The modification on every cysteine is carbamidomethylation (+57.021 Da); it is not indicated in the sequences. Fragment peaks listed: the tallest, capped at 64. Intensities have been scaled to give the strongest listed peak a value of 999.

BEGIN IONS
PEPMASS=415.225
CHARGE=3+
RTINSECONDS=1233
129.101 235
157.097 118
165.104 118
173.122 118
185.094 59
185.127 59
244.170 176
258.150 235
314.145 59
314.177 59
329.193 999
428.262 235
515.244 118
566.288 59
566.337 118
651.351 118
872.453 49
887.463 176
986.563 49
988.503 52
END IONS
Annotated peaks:
ion	m/z
y3 +PGR	329.19
y4 +V	428.26
y8	887.46
b2 +GV	157.10
a2	129.10
Proposed peptide: GVTVTETQVPGR, probability 0.90
PTMs: none | Elemental formula: C52H90N16O19 | Calculated mass: 1242.6568 Da | Cleavages seen: 4 of 11 | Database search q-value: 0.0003 | Source protein: Late embryogenesis abundant protein D-34-like (LOC101515330, A0A1S2XYX3) | Protein positions: 87-98 | Observed mass: 1242.653 Da | Order taken from the database: G1-V2, T3-V4, T5-Q8, P10-R12

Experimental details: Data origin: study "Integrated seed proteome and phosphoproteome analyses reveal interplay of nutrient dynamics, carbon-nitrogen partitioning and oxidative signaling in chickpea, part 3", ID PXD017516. The material is from Cicer arietinum. The proteins had been digested by trypsin. Mass spectrometer: TripleTOF 6600.